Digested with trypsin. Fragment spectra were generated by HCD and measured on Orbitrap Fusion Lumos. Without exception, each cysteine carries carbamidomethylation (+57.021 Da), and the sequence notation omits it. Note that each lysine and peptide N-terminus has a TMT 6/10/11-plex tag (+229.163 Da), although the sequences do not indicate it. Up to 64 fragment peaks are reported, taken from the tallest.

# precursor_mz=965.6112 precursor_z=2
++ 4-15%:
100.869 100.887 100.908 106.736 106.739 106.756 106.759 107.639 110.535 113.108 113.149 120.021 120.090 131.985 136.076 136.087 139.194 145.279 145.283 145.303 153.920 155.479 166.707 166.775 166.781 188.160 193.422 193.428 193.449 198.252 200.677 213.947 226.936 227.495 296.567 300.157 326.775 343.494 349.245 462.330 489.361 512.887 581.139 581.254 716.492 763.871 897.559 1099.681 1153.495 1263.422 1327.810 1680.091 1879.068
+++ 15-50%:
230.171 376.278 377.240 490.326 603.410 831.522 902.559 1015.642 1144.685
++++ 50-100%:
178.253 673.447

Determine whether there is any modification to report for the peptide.
No.

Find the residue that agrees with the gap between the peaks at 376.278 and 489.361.
The residue matching the gap of 113.083 is leucine or isoleucine (L/I), residue mass 113.084.

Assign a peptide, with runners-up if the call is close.
FLLIDALELPSLK, probability 0.99

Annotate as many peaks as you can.
ion	m/z
y4	673.447
b5	831.522
tag ion	230.171
b2	490.326
b3	603.410
b1	377.240
b6	902.559
b8	1144.685
b7	1015.642
y1	376.278
a2	462.330
a1	349.245
y10	1327.810
b4	716.492
y2	489.361
y6-18	897.559
internal-IDA	300.157

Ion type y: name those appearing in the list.
y1, y2, y4 and y10.

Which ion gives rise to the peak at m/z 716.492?
The peak at m/z 716.492 is assigned to b4, which represents the first 4 residues (FLLI), charge 1+.

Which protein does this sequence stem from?
Ribonuclease HII (rnhB, B8FRK8), residues 167 to 179.